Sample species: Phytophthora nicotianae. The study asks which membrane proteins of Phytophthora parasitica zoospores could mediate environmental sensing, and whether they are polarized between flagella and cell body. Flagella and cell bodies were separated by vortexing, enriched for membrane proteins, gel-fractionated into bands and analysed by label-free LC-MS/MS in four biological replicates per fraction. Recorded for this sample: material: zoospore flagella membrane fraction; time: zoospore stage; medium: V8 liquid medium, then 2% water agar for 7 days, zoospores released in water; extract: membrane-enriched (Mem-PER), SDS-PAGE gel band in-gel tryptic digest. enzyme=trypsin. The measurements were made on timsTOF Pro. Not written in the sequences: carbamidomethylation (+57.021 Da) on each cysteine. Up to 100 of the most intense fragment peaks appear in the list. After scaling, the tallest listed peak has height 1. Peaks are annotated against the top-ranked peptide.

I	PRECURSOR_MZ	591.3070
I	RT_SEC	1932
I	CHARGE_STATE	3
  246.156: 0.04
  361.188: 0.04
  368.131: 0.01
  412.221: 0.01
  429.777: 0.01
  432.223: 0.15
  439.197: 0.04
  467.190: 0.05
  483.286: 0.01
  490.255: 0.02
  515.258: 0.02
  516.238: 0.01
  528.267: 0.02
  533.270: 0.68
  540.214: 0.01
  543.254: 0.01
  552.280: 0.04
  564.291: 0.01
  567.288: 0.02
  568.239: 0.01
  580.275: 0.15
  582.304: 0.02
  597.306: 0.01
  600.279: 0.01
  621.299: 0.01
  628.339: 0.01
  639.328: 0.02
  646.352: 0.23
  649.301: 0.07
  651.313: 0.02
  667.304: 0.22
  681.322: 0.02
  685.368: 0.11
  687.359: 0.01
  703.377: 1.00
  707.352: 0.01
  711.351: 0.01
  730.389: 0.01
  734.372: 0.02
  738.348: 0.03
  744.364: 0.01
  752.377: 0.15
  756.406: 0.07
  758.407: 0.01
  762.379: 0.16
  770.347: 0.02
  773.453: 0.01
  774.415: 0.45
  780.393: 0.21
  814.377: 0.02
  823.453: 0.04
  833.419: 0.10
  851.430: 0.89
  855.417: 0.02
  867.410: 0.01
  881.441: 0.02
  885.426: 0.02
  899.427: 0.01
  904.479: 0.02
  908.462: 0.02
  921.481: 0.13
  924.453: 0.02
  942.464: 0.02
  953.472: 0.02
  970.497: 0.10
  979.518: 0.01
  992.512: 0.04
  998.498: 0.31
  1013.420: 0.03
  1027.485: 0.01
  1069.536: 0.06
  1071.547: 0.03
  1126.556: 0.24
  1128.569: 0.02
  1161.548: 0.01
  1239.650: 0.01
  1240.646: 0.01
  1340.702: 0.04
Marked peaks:
246.16 → y2+
361.19 → y3+
432.22 → y4+
439.20 → a4+
467.19 → b4+
515.26 → y5-H2O+
516.24 → y5-NH3+
533.27 → y5+
552.28 → a5+
580.28 → b5+
628.34 → y6-H2O+
646.35 → y6+
649.30 → b6-H2O+
667.30 → b6+
685.37 → y7-H2O+
703.38 → y7+
756.41 → y8-H2O+
762.38 → b7-H2O+
774.42 → y8+
780.39 → b7+
833.42 → b8-H2O+
851.43 → b8+
921.48 → y9+
970.50 → a9+
992.51 → y10+
998.50 → b9+
1069.54 → b10+
1126.56 → b11+
1239.65 → b12+
1240.65 → b12+ M+1
1340.70 → b13+
Assignment: VDDHISIAFAGLTADAR (near certain)
Precursor error: +5.1 ppm
Matched intensity: 86%
Source protein: Proteasome subunit alpha type (L914_03943, W2HBV4)
Protein positions: 66-82
Taxon: Phytophthora nicotianae
Observed mass: 1770.899 Da